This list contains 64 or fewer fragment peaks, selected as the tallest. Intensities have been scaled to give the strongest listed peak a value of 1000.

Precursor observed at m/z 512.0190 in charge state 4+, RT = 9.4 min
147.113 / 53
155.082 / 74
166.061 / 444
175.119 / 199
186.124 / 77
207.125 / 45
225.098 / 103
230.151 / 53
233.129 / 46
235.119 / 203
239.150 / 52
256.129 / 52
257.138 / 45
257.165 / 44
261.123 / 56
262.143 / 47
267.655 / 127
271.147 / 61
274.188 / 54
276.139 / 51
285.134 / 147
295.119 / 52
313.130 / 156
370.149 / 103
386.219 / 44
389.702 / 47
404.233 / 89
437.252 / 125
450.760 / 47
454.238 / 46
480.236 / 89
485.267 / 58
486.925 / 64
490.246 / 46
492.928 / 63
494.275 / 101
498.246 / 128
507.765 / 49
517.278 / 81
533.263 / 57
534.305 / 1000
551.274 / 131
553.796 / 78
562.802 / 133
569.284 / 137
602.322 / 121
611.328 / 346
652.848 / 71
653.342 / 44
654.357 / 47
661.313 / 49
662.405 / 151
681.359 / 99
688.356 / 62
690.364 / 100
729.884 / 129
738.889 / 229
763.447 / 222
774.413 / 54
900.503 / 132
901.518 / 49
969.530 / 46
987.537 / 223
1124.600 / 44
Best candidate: (fo)-HFGKAPGTPHSHTKPYVR
Conf.: fairly high
Modifications: formylation on the N-terminus | Chemical formula: C93H137N29O24 | Calculated monoisotopic mass: 2044.0391 Da | Precursor mass error: +3.8 ppm | Share of listed intensity explained: 91% | Cleavages seen: 16 of 17 | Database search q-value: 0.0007 | Protein match: Large ribosomal subunit protein eL18 (Rpl18, P35980) | Location: 151-168 | Species: Mus musculus | Observed mass: 2044.047 Da
Fragment assignments: {"y4": 534.305, "b1": 166.061, "y10^2": 611.328, "y13^2": 738.889, "y8": 987.537, "y6": 763.447, "internal PH": 235.119, "y1": 175.119, "b2": 313.130, "y5": 662.405, "a2": 285.134, "b5": 569.284, "y9^2": 562.802, "y7": 900.503, "b5-18": 551.274, "y13-18^2": 729.884, "b4": 498.246, "y4^2": 267.655, "y3": 437.252, "y10-18^2": 602.322, "internal HS": 225.098, "b3": 370.149, "y8^2": 494.275, "y12^2": 690.364, "y12-18^2": 681.359, "internal FGKA": 404.233, "b4-18": 480.236, "y4-17": 517.278, "y9-18^2": 553.796, "internal GK": 186.124, "internal PG": 155.082, "y11-18^2": 652.848, "y13^3": 492.928, "internal PHSHTK": 688.356, "y8-18^2": 485.267, "internal PY": 261.123, "y14^2": 774.413, "y2": 274.188, "internal TK": 230.151, "b2-18": 295.119, "internal PGT": 256.129, "b5-18^2": 276.139, "precursor-17^4": 507.765, "y7^2": 450.760, "internal SHTK": 454.238, "internal PY-28": 233.129, "y8-18": 969.530, "internal PH-28": 207.125, "y2-17": 257.165, "y11-17^2": 653.342, "y9": 1124.600}

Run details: The sample was taken from Mus musculus. Sample conditions: strain: RAW264.7; material: macrophage cell line whole-cell lysate; time: 20 minutes; extract: anti-Gpr54 immunoprecipitation, on-bead tryptic digest. Proteins were digested with trypsin. MS instrument: Q Exactive | fragmentation: HCD.